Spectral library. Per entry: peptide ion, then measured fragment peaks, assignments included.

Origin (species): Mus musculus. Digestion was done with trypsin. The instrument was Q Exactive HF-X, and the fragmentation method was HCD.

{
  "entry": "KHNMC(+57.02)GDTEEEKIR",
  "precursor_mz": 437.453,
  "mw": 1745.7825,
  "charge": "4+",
  "peaks": [[102.06, 39, "imm. E"], [104.05, 35, "imm. M"], [110.07, 18, "imm. H"], [116.02, 20], [127.05, 11], [129.07, 5], [129.10, 42], [133.04, 46, "imm. C(cam)"], [136.06, 12], [141.10, 9], [152.06, 10], [170.09, 6], [173.06, 5, "int GD"], [175.12, 34, "y1"], [189.09, 6], [190.61, 6, "b3++"], [200.14, 5, "y3-NH3++"], [203.10, 8, "int TE-CO"], [209.61, 11], [216.11, 43], [218.06, 5, "int C(+57.02)G"], [218.13, 33], [231.10, 11, "int TE"], [231.12, 12], [232.12, 13], [240.13, 6], [241.08, 7], [249.13, 26, "b2-NH3"], [252.11, 5, "int HN"], [256.13, 11, "b4++"], [264.17, 22, "y4-H2O++"], [264.64, 8], [266.16, 11, "b2"], [270.62, 9], [272.17, 7], [273.18, 8, "y4++"], [274.11, 5, "int GDT"], [280.10, 5], [282.12, 7], [288.20, 39, "y2"], [303.21, 6], [303.92, 17], [303.96, 9], [313.19, 5], [313.63, 10], [314.70, 6], [319.14, 5], [322.14, 17], [322.19, 5], [328.69, 14, "y5-H2O++"], [333.09, 12, "int C(+57.02)GD"], [336.14, 5, "b5++"], [362.19, 9, "b3-H2O"], [363.18, 23, "b3-NH3"], [369.19, 5], [380.20, 17, "b3"], [385.14, 7], [393.21, 11, "y6-H2O++"], [411.15, 10], [416.30, 35, "y3"], [422.16, 6, "b7++"], [425.72, 6], [428.94, 7], [432.24, 6], [432.95, 10, "parent-H2O++++"], [433.20, 17, "parent-NH3++++"], [433.44, 10, "parent-NH3++++ isotope"], [434.13, 6, "int C(+57.02)GDT"], [443.73, 7, "y7-H2O++"], [449.47, 6], [452.74, 47, "y7++"], [455.17, 6], [463.68, 8, "b8-H2O++"], [464.18, 6, "b8-NH3++"], [472.69, 8, "b8++"], [488.27, 6], [494.22, 16, "b4-NH3"], [501.25, 6, "y8-H2O++"], [510.25, 22, "y8++"], [511.25, 13, "b4"], [515.26, 5], [523.22, 5], [529.76, 14, "y9-H2O++"], [537.21, 14, "b9++"], [538.76, 100, "y9++"], [540.24, 7, "y13+++"], [545.34, 29, "y4"], [565.27, 7], [568.36, 7], [602.81, 6], [609.77, 9, "y10-H2O++"], [610.27, 13, "y10-NH3++"], [618.78, 34, "y10++"], [647.86, 11], [657.36, 5, "y5-NH3"], [674.38, 41, "y5"], [683.89, 5], [744.99, 5], [803.43, 14, "y6"], [904.47, 8, "y7"]]
}
Reliability: firm, 99%